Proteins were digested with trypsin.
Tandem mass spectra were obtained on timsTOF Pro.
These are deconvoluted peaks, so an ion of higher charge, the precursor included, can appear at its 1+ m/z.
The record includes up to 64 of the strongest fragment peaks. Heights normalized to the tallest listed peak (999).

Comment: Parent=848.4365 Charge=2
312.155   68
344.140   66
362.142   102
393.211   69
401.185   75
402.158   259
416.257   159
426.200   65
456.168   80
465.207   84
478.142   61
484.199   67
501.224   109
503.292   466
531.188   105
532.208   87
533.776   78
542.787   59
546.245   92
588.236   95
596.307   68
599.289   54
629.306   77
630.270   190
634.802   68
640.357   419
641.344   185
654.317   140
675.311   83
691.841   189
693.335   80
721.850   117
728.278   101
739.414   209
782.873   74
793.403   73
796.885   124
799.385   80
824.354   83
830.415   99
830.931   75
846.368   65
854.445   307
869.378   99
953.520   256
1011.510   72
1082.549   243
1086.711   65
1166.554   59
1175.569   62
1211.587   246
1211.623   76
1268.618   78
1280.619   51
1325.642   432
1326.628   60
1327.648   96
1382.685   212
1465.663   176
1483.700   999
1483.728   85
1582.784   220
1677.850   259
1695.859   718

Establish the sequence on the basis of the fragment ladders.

The precursor m/z of 848.4365 at charge 2+ translates to a neutral mass of 1694.858 Da.

Series: y; read from: C-terminus; start: water plus a proton (19.018):
y? 416.257: +397.239 = residues not identified by this step
y? 503.292: +87.035 = S
y? 640.357: +137.065 = H
y? 739.414: +99.057 = V
y? 854.445: +115.031 = D
y? 953.520: +99.075 = V
y? 1082.549: +129.029 = E
y? 1211.587: +129.038 = E
y? 1268.618: +57.031 = G
y? 1325.642: +57.024 = G
y? 1483.700: +158.058 = possibly A + S, or G + T
y? 1582.784: +99.084 = V
MH+ minus the last y ion: 113.08 = L/I

From these steps alone: LV[158.058 Da]GGEEVDVHS[397.239 Da]. Leu and Ile weigh the same, so both are written L.

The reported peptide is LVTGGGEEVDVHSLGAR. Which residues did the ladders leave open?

158.058 = TG (calculated 158.069)
397.239 = LGAR (calculated 397.244)
The whole peptide comes to 1694.859 Da, against 1694.858 measured.

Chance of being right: 99%
Peak labels: 416.257 -> y4, 503.292 -> y5, 640.357 -> y6, 739.414 -> y7, 854.445 -> y8, 953.520 -> y9, 1082.549 -> y10, 1211.587 -> y11, 1268.618 -> y12, 634.802 -> y12^2+, 1325.642 -> y13, 1382.685 -> y14, 691.841 -> y14^2+, 1483.700 -> y15, 1582.784 -> y16, 1280.619 -> b13, 654.317 -> y13-H2O^2+, 596.307 -> b7-H2O, 1175.569 -> b12-H2O, 1695.859 -> p